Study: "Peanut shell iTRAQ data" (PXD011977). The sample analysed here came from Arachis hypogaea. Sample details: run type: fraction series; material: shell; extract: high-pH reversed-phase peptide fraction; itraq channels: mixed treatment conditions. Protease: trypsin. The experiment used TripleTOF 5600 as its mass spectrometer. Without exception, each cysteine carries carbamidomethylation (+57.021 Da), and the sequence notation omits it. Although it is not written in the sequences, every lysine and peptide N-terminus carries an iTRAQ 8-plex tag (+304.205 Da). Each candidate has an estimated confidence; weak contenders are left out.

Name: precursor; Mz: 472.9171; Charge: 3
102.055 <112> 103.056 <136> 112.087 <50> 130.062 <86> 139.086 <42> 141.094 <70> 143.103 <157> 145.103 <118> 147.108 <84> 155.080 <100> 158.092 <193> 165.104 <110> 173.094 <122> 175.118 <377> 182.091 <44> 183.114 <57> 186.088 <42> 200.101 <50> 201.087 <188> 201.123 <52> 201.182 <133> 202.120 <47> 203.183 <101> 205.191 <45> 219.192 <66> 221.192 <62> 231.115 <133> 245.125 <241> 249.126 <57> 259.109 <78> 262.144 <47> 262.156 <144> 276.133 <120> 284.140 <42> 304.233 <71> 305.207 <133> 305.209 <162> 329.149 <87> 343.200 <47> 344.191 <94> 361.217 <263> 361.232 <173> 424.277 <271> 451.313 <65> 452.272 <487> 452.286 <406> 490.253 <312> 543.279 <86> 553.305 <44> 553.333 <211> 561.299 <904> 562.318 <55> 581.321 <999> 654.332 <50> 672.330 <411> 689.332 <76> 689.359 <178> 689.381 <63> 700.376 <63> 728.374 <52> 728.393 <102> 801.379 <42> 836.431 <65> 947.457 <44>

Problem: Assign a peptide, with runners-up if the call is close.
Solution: FEFQAEVSR
Conf.: high, 99%

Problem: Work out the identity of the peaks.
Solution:
* 102.06 = imm(E)
* 112.09 = imm(R-NH3)
* 158.09 = y1-NH3
* 173.09 = int. AE-CO
* 175.12 = y1
* 200.10 = int. QA
* 201.09 = int. AE
* 245.13 = y2-NH3
* 262.16 = y2
* 276.13 = int. FQ
* 305.21 = intact tag
* 329.15 = int. QAE
* 343.20 = y3-H2O
* 344.19 = y3-NH3
* 361.22 = y3
* 424.28 = a1
* 452.29 = b1
* 490.25 = y4
* 543.28 = y5-H2O
* 553.33 = a2
* 561.30 = y5
* 581.32 = b2
* 672.33 = y6-NH3
* 689.36 = y6
* 700.38 = a3
* 728.39 = b3
* 836.43 = y7
* 947.46 = y8-H2O